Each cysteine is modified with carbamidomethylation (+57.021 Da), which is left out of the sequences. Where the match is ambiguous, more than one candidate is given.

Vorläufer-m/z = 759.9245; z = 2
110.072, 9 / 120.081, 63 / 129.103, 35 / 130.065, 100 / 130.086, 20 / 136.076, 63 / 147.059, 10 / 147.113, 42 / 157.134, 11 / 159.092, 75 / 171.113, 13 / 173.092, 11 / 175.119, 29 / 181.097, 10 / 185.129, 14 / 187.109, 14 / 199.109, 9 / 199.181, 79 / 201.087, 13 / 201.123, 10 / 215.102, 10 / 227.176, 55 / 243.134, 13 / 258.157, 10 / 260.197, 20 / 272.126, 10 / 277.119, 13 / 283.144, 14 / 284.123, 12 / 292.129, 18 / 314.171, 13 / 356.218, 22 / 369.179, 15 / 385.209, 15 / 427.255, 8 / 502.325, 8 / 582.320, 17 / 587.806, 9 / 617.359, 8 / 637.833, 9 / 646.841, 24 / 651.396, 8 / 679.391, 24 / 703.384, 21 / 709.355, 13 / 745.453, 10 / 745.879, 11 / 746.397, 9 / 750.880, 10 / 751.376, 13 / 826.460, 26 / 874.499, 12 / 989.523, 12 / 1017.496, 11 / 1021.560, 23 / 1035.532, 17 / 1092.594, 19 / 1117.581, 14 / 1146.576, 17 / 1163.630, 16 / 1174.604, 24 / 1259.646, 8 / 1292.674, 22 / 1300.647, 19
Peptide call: ILEAAFEKDEIIK - 0.99
Modified residues: none
Chemical formula: C70H115N15O22
Calculated monoisotopic mass: 1517.8341 Da
Mass error: +0.2 ppm
Intensity explained: 44%
Bonds covered: 10 of 12
Peak labels: imm(F) (120.081); y1-H2O (129.103); y1-NH3 (130.086); y1 (147.113); a2 (199.181); b2 (227.176); y2 (260.197); internal-EAA (272.126); internal-LEA (314.171); b3 (356.218); internal-LEAA (385.209); b4 (427.255); y4 (502.325); y10++ (582.320); y11-H2O++ (637.833); y11++ (646.841); y12++ (703.384); y6 (745.453); y8 (1021.560); y9 (1092.594); b10 (1146.576); y10 (1163.630); b11 (1259.646); y11 (1292.674)

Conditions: The sample was digested using trypsin. For these measurements the instrument was Q Exactive HF-X and fragmentation was done by HCD.